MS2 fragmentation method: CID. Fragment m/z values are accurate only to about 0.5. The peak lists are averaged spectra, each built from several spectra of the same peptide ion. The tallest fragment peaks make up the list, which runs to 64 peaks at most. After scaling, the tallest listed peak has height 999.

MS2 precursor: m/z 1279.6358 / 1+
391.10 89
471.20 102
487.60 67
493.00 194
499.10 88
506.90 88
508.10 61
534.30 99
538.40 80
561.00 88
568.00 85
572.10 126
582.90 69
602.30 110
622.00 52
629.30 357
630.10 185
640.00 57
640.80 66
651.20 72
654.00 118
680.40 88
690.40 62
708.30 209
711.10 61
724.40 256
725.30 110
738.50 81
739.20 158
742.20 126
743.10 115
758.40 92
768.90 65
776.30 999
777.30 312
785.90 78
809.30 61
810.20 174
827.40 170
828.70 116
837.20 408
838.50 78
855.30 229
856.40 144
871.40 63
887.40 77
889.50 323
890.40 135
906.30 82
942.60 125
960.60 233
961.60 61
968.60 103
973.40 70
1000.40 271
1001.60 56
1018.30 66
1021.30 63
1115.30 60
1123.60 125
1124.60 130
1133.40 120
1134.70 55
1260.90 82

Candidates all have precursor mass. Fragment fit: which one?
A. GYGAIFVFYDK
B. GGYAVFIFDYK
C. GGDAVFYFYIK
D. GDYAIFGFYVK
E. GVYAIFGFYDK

Option E. A count of matched b and y ions gives 5 for A, 4 for B, 1 for C, 3 for D and 12 for E.

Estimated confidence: 99%
Marked peaks: y4 (572.10) | y5 (629.30) | y6 (776.30) | y7 (889.50) | y8 (960.60) | y9 (1123.60) | b4 (391.10) | b7 (708.30) | b8 (855.30) | b10 (1133.40) | y6-H2O (758.40) | b7-H2O (690.40) | b8-H2O (837.20) | b9-H2O (1000.40) | a7 (680.40) | a8 (827.40) | y6 iso1 (777.30) | b8 iso1 (856.40) | y7 iso1 (890.40) | y8 iso1 (961.60) | b9-H2O iso1 (1001.60)